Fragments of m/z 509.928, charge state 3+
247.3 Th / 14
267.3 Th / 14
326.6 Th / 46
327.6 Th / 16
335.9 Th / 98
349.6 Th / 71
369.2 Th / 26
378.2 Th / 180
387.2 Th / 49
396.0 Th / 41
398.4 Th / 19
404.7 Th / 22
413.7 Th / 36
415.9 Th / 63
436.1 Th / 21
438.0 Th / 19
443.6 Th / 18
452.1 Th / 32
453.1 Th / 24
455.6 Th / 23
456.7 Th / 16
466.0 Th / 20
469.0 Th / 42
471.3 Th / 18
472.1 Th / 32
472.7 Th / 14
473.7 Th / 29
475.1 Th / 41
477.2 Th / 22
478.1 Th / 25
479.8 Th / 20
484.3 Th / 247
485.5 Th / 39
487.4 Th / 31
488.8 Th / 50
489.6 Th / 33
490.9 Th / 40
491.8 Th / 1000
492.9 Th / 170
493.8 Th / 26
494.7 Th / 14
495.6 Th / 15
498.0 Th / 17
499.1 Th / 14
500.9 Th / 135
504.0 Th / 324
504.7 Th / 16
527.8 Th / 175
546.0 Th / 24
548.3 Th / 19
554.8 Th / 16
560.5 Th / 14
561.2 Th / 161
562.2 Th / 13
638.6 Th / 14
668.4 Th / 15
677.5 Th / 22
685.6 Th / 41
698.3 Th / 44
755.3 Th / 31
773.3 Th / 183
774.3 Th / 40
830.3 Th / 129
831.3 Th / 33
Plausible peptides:
#1 [TMT6plex]-HGHHGPGAQSASR	confident
PTMs: a TMT 6/10/11-plex tag on the N-terminus
Elemental formula: C60[13C]4H99N24[15N]O19
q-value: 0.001
Observed mass: 1526.762 Da
Assigned peaks:
- b5^2 or y8-H2O^2, 378.2
- y8^2, 387.2
- y9^2, 415.9
- y10^2, 484.3
- b8^2, 490.9
- parent-H2O^3, 504.0
- b3, 561.2
- b3 13C, 562.2
- b12^2, 677.5
- b4, 698.3
- b5, 755.3
- y8, 773.3
- y8 13C, 774.3
- y9, 830.3
- y9 13C, 831.3

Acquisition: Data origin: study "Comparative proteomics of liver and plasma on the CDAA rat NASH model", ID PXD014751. The sample comes from Rattus norvegicus. Sample details: strain: Han Wistar (RjHan:WI); time: 12 weeks on diet; diet: CDAA and CSAA animals mixed in one TMT plex. Protease: trypsin. Fragmentation was carried out by CID, with Orbitrap Fusion Lumos as the instrument. Fragment m/z values are accurate only to about 0.5.